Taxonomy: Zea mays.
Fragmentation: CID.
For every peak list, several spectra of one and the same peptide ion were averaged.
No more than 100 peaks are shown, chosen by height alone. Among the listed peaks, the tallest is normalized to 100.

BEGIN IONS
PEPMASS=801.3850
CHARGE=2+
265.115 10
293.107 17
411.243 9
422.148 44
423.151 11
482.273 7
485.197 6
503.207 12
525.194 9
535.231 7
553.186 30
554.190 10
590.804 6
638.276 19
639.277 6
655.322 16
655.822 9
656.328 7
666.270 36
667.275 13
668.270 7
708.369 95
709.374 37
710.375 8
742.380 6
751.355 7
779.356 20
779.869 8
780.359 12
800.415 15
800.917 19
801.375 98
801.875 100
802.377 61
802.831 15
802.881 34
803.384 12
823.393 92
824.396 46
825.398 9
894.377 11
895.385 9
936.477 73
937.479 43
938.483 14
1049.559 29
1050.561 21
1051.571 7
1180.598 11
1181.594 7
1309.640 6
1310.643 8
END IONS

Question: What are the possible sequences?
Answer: YEEMLIDPEAHVR
Assignment confidence: firm

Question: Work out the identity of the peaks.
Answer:
ion	m/z
y3	411.243
y4	482.273
y6	708.369
y7	823.393
y8	936.477
y9	1049.559
y10	1180.598
y10++	590.804
y11	1309.640
y11++	655.322
b2	293.107
b3	422.148
b4	553.186
b5	666.270
b6	779.356
b7	894.377
a2	265.115
a4	525.194
a5	638.276
a6	751.355
precursor++	801.375
EEML internal	503.207
b3 isotope	423.151
b4 isotope	554.190
a5 isotope	639.277
y11++ isotope	655.822
y11++ 2nd isotope	656.328
b5 isotope	667.275
b5 2nd isotope	668.270
y6 isotope	709.374
y6 2nd isotope	710.375
b6 isotope	780.359
precursor++ isotope	801.875
precursor++ 2nd isotope	802.377
precursor++ 3rd isotope	802.881
y7 isotope	824.396
y7 2nd isotope	825.398
b7 isotope	895.385
y8 isotope	937.479
y8 2nd isotope	938.483
y9 isotope	1050.561
y9 2nd isotope	1051.571
y10 isotope	1181.594
y11 isotope	1310.643

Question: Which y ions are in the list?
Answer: y3, y4, y6, y7, y8, y9, y10 and y11.

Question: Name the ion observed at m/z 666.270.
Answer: The ion b5 accounts for m/z 666.270: the first 5 residues (YEEML), charge 1+.

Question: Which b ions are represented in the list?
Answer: b2, b3, b4, b5, b6 and b7.